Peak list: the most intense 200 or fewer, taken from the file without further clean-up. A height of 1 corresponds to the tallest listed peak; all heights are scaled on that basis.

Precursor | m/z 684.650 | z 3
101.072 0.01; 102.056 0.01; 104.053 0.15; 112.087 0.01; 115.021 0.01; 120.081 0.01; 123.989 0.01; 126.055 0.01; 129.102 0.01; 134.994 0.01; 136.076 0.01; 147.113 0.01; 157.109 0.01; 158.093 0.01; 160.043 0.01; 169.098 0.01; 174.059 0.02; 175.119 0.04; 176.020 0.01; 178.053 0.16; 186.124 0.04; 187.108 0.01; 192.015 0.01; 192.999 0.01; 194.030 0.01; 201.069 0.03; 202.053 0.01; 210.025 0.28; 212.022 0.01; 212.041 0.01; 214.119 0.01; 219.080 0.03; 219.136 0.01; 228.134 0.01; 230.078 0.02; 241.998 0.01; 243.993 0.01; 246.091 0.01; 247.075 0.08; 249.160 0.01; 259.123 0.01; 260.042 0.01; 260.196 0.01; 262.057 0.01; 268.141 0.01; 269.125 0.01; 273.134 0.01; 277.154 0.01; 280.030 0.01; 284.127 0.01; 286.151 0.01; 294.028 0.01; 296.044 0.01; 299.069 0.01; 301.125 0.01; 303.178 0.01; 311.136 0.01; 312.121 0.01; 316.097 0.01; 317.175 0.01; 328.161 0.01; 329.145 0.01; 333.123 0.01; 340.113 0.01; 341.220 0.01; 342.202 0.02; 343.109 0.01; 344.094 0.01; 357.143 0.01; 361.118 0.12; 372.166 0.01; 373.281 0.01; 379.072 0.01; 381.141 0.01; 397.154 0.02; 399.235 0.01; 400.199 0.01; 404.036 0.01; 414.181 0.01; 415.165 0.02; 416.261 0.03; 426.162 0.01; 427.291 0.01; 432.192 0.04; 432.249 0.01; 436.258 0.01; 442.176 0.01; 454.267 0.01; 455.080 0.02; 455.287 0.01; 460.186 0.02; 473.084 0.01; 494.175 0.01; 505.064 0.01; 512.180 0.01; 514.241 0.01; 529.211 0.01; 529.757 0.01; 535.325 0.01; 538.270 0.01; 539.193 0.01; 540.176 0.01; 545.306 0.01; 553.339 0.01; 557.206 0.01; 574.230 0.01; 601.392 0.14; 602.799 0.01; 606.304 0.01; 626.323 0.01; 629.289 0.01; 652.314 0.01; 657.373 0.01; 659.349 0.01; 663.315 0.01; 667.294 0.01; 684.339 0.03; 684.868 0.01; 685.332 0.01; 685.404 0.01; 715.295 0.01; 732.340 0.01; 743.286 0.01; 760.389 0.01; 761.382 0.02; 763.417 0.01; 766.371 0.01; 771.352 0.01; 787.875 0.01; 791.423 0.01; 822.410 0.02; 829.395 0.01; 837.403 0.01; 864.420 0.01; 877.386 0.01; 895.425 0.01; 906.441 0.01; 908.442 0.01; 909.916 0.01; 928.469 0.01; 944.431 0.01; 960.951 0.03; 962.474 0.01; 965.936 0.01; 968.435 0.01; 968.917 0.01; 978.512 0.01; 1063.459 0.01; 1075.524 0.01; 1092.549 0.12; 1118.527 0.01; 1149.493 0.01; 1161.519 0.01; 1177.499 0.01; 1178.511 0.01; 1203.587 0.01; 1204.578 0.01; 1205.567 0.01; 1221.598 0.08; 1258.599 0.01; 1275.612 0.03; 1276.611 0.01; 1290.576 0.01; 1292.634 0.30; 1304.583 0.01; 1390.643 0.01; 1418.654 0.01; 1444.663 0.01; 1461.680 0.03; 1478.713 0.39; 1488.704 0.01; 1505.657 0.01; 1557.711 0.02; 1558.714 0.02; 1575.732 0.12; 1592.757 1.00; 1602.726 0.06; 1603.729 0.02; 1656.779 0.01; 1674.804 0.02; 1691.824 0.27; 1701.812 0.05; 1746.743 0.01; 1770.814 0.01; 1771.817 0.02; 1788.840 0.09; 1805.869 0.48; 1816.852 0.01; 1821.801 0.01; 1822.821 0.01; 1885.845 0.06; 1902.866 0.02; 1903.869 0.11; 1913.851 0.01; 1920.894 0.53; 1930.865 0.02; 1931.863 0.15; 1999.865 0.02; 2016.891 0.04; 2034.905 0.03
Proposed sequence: MDNVNWAENRYNEIQR [99%]
Modifications: none
Chemical formula: C86H130N28O29S
Calculated mass: 2050.9279 Da
Bonds covered: 15 of 15
Observed mass: 2050.928 Da
Residues whose order the peaks leave open: none
Fragment ions:
| m/z | ion |
|---|---|
| 175.12 | y1 |
| 303.18 | y2 |
| 416.26 | y3 |
| 545.31 | y4 |
| 659.35 | y5 |
| 822.41 | y6 |
| 978.51 | y7 |
| 1092.55 | y8 |
| 1221.60 | y9 |
| 1292.63 | y10 |
| 1478.71 | y11 |
| 1592.76 | y12 |
| 1691.82 | y13 |
| 1805.87 | y14 |
| 1920.89 | y15 |
| 960.95 | y15 2+ |
| 247.08 | b2 |
| 361.12 | b3 |
| 460.19 | b4 |
| 574.23 | b5 |
| 157.11 | y1-H2O |
| 158.09 | y1-NH3 |
| 286.15 | y2-NH3 |
| 399.24 | y3-NH3 |
| 1075.52 | y8-NH3 |
| 538.27 | y8-NH3 2+ |
| 1203.59 | y9-H2O |
| 1275.61 | y10-NH3 |
| 1461.68 | y11-NH3 |
| 1575.73 | y12-NH3 |
| 787.88 | y12-H2O 2+ |
| 1674.80 | y13-NH3 |
| 837.40 | y13-H2O 2+ |
| 1788.84 | y14-NH3 |
| 1903.87 | y15-NH3 |
| 343.11 | b3-H2O |
| 344.09 | b3-NH3 |
| 442.18 | b4-H2O |
| 557.21 | b5-NH3 |
| 743.29 | b6-NH3 |
| 219.08 | a2 |
| 333.12 | a3 |
| 432.19 | a4 |
| 186.12 | int. NV-CO |
| 214.12 | int. NV |
| 230.08 | int. DN |
| 328.16 | int. NVN |
| 329.15 | int. DNV |
| 372.17 | int. NWA |
| 400.20 | int. VNW |
| 514.24 | int. NVNW |
| 101.07 | Imm-Q |
| 102.06 | Imm-E |
| 104.05 | Imm-M |
| 112.09 | Imm-R-NH3 |
| 136.08 | Imm-Y |
| 1276.61 | y10-NH3 13C |

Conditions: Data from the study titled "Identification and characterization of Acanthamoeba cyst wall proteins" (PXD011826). The sample material stems from Acanthamoeba castellanii str. Neff. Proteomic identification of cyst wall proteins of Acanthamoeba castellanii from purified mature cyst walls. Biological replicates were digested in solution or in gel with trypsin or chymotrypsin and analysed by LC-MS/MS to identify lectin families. Experimental condition: strain: Neff; material: purified mature cyst walls. The enzyme used for digestion was trypsin.